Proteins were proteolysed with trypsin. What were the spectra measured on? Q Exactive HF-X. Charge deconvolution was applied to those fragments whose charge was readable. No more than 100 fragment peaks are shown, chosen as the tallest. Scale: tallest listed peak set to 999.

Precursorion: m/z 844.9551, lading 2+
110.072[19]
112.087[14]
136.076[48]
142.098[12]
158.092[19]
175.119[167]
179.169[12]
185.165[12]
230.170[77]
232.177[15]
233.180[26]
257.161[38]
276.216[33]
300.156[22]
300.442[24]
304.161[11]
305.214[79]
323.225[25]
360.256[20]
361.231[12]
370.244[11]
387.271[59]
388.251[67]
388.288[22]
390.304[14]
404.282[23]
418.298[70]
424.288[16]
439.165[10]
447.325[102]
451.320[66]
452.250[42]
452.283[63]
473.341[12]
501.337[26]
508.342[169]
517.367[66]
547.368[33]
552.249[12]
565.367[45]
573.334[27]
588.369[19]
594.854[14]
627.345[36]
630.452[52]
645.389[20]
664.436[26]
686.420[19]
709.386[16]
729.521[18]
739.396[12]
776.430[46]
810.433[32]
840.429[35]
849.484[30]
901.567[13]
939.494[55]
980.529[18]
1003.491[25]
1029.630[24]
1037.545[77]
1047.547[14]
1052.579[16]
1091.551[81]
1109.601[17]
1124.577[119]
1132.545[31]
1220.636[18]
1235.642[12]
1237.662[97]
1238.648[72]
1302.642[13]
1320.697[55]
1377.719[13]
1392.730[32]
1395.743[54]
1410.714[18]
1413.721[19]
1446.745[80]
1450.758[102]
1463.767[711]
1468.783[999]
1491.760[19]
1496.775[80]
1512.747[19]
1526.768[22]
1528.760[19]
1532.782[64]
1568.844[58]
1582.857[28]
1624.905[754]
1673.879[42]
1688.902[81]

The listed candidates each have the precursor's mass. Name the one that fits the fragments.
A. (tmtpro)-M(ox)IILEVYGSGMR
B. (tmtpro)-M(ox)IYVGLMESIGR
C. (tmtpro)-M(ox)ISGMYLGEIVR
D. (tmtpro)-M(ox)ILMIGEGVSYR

C

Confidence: very high
Fragment matches:
imm(R-NH3): 112.087
imm(Y): 136.076
y1-NH3: 158.092
y1: 175.119
y2-NH3: 257.161
whole tag: 305.214
y3-NH3: 370.244
y3: 387.271
b1: 452.250
b2-CH4SO: 501.337
y5: 573.334
b3-CH4SO: 588.369
b4-CH4SO: 645.389
y6: 686.420
b4: 709.386
b5-CH4SO: 776.430
b5: 840.429
y7: 849.484
b6-CH4SO: 939.494
y8: 980.529
b6: 1003.491
y9: 1037.545
b7-CH4SO: 1052.579
b8-CH4SO: 1109.601
y10: 1124.577
y11-NH3: 1220.636
y11: 1237.662
b9-CH4SO: 1238.648
b9: 1302.642
b11-H2O: 1496.775
precursor: 1688.902